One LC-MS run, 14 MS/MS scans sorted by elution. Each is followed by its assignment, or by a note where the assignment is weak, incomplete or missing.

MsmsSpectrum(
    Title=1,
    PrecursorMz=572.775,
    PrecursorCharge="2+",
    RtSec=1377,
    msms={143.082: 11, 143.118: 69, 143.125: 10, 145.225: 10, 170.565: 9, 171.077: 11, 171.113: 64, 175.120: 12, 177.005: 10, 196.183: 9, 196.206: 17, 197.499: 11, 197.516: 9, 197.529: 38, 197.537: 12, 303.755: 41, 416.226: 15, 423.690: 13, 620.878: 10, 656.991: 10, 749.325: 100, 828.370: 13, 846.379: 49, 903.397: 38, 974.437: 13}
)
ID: unidentified

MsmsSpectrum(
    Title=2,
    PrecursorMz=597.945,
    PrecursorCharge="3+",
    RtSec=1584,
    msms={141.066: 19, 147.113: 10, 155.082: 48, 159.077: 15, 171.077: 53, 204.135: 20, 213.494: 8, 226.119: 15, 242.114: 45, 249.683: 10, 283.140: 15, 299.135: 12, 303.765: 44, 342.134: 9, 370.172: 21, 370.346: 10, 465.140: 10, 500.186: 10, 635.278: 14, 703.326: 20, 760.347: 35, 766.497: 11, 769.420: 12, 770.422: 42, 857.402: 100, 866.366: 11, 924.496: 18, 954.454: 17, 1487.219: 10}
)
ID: GPSGP(+15.99)QGPSGPPGP(+15.99)AGEEGK
How sure: long shot, 15%
Runners-up: GPSGPQGP(+15.99)SGPPGP(+15.99)AGEEGK (long shot, 15%)
Too few site-determining ions to place the modification firmly.
Ions assigned for the leading candidate:
147.11,y1
155.08,b2
171.08,int(GP(+15.99))
204.14,y2
242.11,b3
283.14,int(QGP)
299.14,b4
370.17,int(QGPS)
703.33,y7
760.35,y8
857.40,y9
954.45,y10

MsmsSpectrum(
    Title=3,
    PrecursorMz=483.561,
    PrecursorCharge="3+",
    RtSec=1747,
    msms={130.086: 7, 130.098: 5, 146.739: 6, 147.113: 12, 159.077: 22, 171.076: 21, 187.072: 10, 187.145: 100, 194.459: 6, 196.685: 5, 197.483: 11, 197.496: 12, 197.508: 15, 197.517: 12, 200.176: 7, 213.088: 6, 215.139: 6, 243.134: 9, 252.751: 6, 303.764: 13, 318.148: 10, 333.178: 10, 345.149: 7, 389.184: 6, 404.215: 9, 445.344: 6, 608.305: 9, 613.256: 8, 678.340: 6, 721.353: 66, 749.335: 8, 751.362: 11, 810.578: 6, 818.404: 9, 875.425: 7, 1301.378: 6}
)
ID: AGETGASGPP(+15.99)GFAGEK
How sure: toss-up, 40%
Ions assigned:
130.09,y1-NH3
147.11,y1
318.15,int(P(+15.99)GF)
333.18,y3
389.18,int(P(+15.99)GFA)
404.22,y4
608.31,y6
613.26,b8-H2O
721.35,y7
818.40,y8
875.43,y9

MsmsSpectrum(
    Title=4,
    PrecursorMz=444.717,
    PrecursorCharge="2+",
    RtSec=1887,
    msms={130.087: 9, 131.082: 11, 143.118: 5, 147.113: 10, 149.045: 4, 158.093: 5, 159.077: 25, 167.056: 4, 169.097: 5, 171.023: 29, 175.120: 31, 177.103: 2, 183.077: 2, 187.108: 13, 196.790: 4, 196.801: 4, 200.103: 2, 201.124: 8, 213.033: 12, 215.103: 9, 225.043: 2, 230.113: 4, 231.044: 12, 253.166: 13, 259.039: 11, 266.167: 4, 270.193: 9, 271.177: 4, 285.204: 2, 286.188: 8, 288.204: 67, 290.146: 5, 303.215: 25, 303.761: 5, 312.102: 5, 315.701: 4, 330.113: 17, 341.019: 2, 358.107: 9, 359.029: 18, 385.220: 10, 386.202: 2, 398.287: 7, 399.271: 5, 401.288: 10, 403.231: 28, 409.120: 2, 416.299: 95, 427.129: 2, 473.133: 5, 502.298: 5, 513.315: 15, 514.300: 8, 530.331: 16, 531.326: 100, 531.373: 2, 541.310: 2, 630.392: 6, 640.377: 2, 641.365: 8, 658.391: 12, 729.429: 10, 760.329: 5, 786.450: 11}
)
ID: C(+39.99)DVDIRK
How sure: likely, 75%
Ions assigned:
130.09,y1-NH3
147.11,y1
187.11,int(DV-CO)
215.10,int(DV)
231.04,a2
259.04,b2
266.17,y4++
270.19,int(IR)
285.20,y2-H2O
286.19,y2-NH3
303.22,y2
315.70,y5++
330.11,a3
358.11,b3
385.22,int(DIR)
398.29,y3-H2O
399.27,y3-NH3
416.30,y3
473.13,b4
513.32,y4-H2O
514.30,y4-NH3
531.33,y4
630.39,y5

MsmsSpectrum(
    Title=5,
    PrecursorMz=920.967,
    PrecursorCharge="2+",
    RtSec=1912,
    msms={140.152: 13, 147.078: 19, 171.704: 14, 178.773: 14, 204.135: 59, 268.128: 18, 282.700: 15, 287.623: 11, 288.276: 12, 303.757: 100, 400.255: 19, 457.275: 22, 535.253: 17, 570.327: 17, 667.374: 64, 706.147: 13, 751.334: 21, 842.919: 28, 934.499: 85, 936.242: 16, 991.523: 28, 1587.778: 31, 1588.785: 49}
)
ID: VGPP(+15.99)GPSGNAGPP(+15.99)GPP(+15.99)GPVGK
How sure: long shot, 35%
Ions assigned:
204.14,y2
268.13,int(GPP(+15.99))
400.26,y4
457.28,y5
535.25,int(PP(+15.99)GPP(+15.99)G)
570.33,y6
667.37,y7
842.92,y19++
934.50,y10
991.52,y11
1587.78,y18
1588.79,y18 isotope

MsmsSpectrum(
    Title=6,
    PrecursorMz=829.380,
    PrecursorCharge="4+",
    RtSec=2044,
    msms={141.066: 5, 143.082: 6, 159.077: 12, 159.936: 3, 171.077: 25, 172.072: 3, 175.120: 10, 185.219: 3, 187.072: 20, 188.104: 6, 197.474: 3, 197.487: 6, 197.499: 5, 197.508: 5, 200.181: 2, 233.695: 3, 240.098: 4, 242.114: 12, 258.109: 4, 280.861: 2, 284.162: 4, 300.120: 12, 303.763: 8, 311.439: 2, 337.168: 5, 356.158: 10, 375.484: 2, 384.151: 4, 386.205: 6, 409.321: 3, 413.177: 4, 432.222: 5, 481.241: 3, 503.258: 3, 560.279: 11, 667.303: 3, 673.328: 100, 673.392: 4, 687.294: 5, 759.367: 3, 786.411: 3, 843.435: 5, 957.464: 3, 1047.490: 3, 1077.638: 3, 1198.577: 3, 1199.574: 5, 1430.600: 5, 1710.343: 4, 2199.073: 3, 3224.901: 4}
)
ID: TGGHC(+57.02)WSSAESWLPDRC(+57.02)LC(+57.02)PLGLPEAGGSR as its M+1 isotope
How sure: toss-up, 60%
Ions assigned:
141.07,b2-H2O
159.08,b2
175.12,y1
188.10,a3
240.10,int(EAG-H2O)
258.11,int(EAG)
337.17,y7++
673.33,y7
786.41,y8
843.44,y9

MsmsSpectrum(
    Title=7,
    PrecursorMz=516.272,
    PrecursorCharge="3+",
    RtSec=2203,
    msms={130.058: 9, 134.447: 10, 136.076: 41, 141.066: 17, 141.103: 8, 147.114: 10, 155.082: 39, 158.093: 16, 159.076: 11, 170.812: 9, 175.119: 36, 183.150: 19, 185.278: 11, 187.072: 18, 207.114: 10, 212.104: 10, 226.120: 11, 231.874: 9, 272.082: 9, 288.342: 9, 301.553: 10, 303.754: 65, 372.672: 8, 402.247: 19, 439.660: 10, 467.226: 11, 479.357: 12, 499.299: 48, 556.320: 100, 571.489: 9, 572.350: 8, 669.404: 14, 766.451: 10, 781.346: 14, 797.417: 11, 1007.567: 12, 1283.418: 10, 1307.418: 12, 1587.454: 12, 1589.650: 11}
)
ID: GEAGPAGP(+15.99)AGPIGPVGAR
How sure: long shot, 30%
Runners-up: GEAGP(+15.99)AGPAGPIGPVGAR (long shot, 5%)
Too few site-determining ions to place the modification firmly.
Ions assigned for the leading candidate:
155.08,int(GP)
158.09,y1-NH3
159.08,a2
175.12,y1
187.07,b2
226.12,int(AGP)
402.25,y4
467.23,int(PAGP(+15.99)AG)
499.30,y5
556.32,y6
669.40,y7
766.45,y8
781.35,b10
1007.57,y11

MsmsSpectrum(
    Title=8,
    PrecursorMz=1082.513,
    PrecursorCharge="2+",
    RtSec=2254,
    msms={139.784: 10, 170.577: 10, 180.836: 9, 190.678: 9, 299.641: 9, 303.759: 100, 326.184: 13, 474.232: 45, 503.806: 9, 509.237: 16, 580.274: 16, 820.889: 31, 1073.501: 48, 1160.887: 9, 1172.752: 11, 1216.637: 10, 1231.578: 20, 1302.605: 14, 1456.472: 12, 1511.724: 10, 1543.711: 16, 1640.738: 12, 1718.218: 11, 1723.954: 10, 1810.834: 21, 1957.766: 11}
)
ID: GPAGAP(+15.99)GPP(+15.99)GAAGTP(+15.99)GLQGMP(+15.99)GER
How sure: long shot, 35%
Ions assigned:
474.23,y4
509.24,int(P(+15.99)GPP(+15.99)GA)
820.89,y17++
1073.50,y10
1231.58,y12
1302.61,y13
1543.71,y16
1810.83,y19

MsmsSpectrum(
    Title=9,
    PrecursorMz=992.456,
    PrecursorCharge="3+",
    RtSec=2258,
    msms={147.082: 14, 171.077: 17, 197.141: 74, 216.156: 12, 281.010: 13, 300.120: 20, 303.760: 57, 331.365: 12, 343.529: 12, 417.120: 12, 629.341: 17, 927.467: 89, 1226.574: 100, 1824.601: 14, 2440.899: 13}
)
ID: GPP(+15.99)GASGAP(+15.99)GPQGFQGPAGEP(+15.99)GEP(+15.99)GQTGPAGAR
How sure: long shot, 15%
Runners-up: GP(+15.99)P(+15.99)GASGAPGPQGFQGPAGEP(+15.99)GEP(+15.99)GQTGPAGAR (long shot, 10%); GP(+15.99)PGASGAP(+15.99)GPQGFQGPAGEP(+15.99)GEP(+15.99)GQTGPAGAR (long shot, 10%)
Too few site-determining ions to place the modification firmly.
Ions assigned for the leading candidate:
171.08,int(P(+15.99)G)
300.12,int(GEP(+15.99))
629.34,y7
927.47,y10
1226.57,y13

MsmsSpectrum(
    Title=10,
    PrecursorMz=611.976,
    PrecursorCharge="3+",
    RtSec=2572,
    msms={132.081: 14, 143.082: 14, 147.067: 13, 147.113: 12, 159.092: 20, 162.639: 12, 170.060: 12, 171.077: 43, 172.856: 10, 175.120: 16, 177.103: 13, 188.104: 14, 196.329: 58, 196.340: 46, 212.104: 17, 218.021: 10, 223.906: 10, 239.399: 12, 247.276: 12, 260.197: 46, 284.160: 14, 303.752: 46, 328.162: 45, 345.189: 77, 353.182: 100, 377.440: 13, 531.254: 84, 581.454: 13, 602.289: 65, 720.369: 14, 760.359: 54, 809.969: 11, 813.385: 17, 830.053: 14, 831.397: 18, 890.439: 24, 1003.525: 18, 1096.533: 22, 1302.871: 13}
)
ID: GPP(+15.99)GPQGLP(+15.99)GLAGTAGEP(+15.99)GR
How sure: long shot, 25%
Runners-up: GP(+15.99)PGPQGLP(+15.99)GLAGTAGEP(+15.99)GR (long shot, 15%)
Too few site-determining ions to place the modification firmly.
Ions assigned for the leading candidate:
143.08,int(P(+15.99)G-CO)
171.08,int(P(+15.99)G)
175.12,y1
284.16,int(GLP(+15.99))
328.16,y3-NH3
345.19,y3
531.25,y5
602.29,y6
720.37,b8
760.36,y8
813.39,y9-H2O
831.40,y9
890.44,b10
1003.53,b11
1096.53,y12-H2O

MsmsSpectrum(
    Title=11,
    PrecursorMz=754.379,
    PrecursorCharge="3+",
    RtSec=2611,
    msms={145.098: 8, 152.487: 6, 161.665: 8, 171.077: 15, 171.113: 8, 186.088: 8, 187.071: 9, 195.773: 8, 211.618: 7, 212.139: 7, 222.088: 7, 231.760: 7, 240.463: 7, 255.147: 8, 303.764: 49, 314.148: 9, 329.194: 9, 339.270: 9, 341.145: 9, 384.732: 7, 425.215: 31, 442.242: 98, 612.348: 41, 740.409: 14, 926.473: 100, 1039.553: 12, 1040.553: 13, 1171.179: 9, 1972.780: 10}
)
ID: GAQGPP(+15.99)GSTGP(+15.99)P(+15.99)GLIGEQGIP(+15.99)GPR
How sure: long shot, 20%
Runners-up: GAQGP(+15.99)P(+15.99)GSTGPP(+15.99)GLIGEQGIP(+15.99)GPR (long shot, 20%)
Too few site-determining ions to place the modification firmly.
Ions assigned for the leading candidate:
171.08,int(P(+15.99)G)
171.11,int(GL)
186.09,int(QG)
187.07,int(GE)
255.15,y2-NH3
314.15,b4
329.19,y3
341.15,int(GP(+15.99)P(+15.99)G)
425.22,y4-NH3
442.24,y4
612.35,y6
740.41,y7
926.47,y9
1039.55,y10
1040.55,y10 isotope

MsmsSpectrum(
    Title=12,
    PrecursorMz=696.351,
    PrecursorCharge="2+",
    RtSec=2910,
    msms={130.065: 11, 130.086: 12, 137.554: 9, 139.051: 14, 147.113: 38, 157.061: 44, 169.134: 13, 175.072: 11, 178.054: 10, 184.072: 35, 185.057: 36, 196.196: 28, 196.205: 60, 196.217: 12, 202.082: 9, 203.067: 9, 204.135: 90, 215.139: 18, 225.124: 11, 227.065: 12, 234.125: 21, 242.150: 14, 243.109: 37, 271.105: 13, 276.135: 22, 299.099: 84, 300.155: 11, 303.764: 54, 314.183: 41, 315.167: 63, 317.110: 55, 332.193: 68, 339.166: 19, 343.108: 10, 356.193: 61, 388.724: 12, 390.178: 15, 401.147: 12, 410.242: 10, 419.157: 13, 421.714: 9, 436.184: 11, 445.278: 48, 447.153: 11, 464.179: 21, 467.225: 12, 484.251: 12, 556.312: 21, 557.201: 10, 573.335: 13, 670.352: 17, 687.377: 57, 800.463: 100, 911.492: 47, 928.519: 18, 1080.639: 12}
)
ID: (+43.01)-ASDFQLNQLQGK
How sure: very likely, 90%
Ions assigned:
130.09,y1-NH3
147.11,y1
175.07,int(SD-CO)
184.07,b2-H2O
185.06,int(SD-H2O)
202.08,b2
203.07,int(SD)
204.14,y2
242.15,int(QL)
243.11,int(NQ)
276.14,int(FQ)
299.10,b3-H2O
314.18,y3-H2O
315.17,y3-NH3
317.11,b3
332.19,y3
356.19,int(QLN)
436.18,a4
445.28,y4
464.18,b4
484.25,int(QLNQ)
556.31,y5-NH3
573.34,y5
670.35,y6-NH3
687.38,y6
800.46,y7
911.49,y8-NH3
928.52,y8

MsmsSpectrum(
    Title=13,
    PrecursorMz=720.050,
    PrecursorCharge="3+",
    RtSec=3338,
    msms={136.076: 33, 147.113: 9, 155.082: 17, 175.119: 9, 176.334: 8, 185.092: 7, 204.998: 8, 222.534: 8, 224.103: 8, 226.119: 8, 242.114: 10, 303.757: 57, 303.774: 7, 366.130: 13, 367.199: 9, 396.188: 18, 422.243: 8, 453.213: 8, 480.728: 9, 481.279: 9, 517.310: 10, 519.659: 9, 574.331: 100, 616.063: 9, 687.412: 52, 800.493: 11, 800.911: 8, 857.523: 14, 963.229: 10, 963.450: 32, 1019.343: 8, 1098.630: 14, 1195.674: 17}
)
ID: GSP(+15.99)GPQGPP(+15.99)GVPGPSGLIGITGAR
How sure: long shot, 15%
Runners-up: GSPGPQGP(+15.99)P(+15.99)GVPGPSGLIGITGAR (long shot, 10%); GSPGP(+15.99)QGPP(+15.99)GVPGPSGLIGITGAR (long shot, 5%)
Too few site-determining ions to place the modification firmly.
Ions assigned for the leading candidate:
155.08,int(GP)
175.12,y1
185.09,int(PS)
224.10,int(GPS-H2O)
226.12,int(PQ)
242.11,int(GPS)
367.20,int(PP(+15.99)GV)
396.19,int(P(+15.99)GPQ)
453.21,int(P(+15.99)GPQG)
517.31,y5
574.33,y6
687.41,y7
800.49,y8
857.52,y9
963.45,b11
1098.63,y12
1195.67,y13

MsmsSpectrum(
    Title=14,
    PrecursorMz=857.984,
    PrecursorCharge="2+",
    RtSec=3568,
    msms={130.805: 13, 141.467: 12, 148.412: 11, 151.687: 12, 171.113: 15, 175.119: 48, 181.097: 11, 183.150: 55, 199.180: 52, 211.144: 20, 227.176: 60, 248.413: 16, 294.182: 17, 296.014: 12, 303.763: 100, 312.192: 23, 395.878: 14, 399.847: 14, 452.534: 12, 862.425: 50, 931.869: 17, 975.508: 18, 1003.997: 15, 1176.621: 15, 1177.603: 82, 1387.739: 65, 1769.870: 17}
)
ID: LLTPITTLTSEQIQ(+0.98)R
How sure: toss-up, 55%
Runners-up: LLTPITTLTSEQ(+0.98)IQR (long shot, 30%)
Too few site-determining ions to place the modification firmly.
Ions assigned for the leading candidate:
175.12,y1
183.15,int(PI-CO)
199.18,a2
211.14,int(PI)
227.18,b2
294.18,int(LTP-H2O)
312.19,int(LTP)
862.43,y7
975.51,y8
1177.60,y10
1387.74,y12

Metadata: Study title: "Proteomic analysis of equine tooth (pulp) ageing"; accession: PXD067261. Species of origin: Equus caballus. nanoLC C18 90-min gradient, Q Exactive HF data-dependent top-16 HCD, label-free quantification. Conditions of this sample: material: dental pulp of cheek tooth; extract: guanidine hydrochloride extract. The peptides come from proteins digested with trypsin. MS/MS acquired on Q Exactive HF.